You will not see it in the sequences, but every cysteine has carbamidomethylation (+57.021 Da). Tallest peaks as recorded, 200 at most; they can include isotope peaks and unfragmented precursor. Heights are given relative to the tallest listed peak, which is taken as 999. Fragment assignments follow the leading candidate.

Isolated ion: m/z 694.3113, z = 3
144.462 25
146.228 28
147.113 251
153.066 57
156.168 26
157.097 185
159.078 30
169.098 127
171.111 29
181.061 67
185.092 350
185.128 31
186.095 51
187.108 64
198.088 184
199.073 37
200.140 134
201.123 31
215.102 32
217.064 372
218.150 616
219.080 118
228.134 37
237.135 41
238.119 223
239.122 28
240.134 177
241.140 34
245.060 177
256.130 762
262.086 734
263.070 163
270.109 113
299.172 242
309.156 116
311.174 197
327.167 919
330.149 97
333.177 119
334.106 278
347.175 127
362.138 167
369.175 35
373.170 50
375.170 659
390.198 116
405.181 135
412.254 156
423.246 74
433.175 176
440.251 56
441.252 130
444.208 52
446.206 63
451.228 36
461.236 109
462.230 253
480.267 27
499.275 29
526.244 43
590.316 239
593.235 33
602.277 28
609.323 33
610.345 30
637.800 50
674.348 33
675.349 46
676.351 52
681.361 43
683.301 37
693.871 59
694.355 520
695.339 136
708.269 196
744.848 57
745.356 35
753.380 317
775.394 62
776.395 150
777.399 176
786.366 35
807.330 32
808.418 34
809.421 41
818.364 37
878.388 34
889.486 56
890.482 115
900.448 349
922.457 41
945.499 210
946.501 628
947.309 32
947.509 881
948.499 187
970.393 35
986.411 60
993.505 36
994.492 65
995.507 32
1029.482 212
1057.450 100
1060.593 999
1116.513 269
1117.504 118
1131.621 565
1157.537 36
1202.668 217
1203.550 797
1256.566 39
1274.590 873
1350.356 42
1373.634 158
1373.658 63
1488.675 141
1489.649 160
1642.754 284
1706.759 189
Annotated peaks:
- y11, 1274.590
- y10, 1203.550
- b2, 262.086
- b3, 375.170
- y2, 218.150
- y7, 900.448
- y6, 753.380
- y15-64, 1642.754
- int AM[+15.9949]D, 334.106
- y9, 1116.513
- y1, 147.113
- int NIA, 299.172
- y5, 590.316
- y8, 1029.482
- b3-64, 311.174
- b6, 708.269
- y15, 1706.759
- b2-64, 198.088
- b2-17, 245.060
- int AM[+15.9949]DV, 433.175
- int M[+15.9949]DV, 362.138
- y13, 1488.675
- y2-18, 200.140
- a3, 347.175
- y3, 333.177
- b4, 446.206
- y12, 1373.658
- y13^2, 744.848
- y4-18, 444.208
- int KED, 373.170
- y11^2, 637.800
- y11-18, 1256.566
- y14^2, 818.364
- y13^2+i, 745.356
- y14-64^2, 786.366
- b5, 593.235
- b7, 807.330
- y2-17, 201.123
- y10^2, 602.277
ID: M[+15.9949]NIAM[+15.9949]DVASSEFYKEDAK (99%)
Chemical formula: C88H137N21O33S2
Precursor mass error: -0.4 ppm
Share of listed intensity explained: 42%
Backbone bonds with an ion: 15 of 17
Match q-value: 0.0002
Protein: Enolase (BJF96_g7533, A0A2J8FR21)
Residues: 241-258
Species: Verticillium dahliae
Order taken from the database: M1-N2, K14-E15

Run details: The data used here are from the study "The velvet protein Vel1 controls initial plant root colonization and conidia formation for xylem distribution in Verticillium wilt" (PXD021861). Organism: Verticillium dahliae JR2. The digestion used trypsin. Acquisition was done on Q Exactive HF. Note that fragments of known charge are reported as if singly charged.